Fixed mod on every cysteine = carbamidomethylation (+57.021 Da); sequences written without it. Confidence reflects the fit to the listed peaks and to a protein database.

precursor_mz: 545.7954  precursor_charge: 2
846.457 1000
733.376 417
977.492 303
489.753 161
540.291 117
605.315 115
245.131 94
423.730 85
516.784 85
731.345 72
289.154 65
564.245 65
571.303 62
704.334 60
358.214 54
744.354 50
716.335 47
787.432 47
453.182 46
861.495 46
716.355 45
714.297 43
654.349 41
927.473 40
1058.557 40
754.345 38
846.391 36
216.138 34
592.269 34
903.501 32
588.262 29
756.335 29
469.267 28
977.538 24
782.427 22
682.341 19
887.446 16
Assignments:
* 605.315 = y5
* 733.376 = y6 +Q
* 846.457 = y7 +I
* 423.730 = y7²⁺
* 977.492 = y8 +M
* 245.131 = b2 +IM
* 358.214 = b3 +I
Proposed peptides:
  IMIQDELTK (99%)
PTMs: none | Formula: C47H83N11O16S | Calculated monoisotopic mass: 1089.5740 Da | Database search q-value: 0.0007 | Observed mass: 1089.576 Da

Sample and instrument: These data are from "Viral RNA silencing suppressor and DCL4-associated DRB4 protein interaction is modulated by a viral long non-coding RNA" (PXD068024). Sample origin: Nicotiana benthamiana. The sample: material: leaf; treatment: TurboID-EYFP-p14 (bait); extract: streptavidin enrichment of biotinylated proteins; dose: 200 µM biotin; time: 40 h post-infiltration plus 6 h biotin; method: timsTOF Pro 2, DDA. The peptides come from proteins digested with trypsin.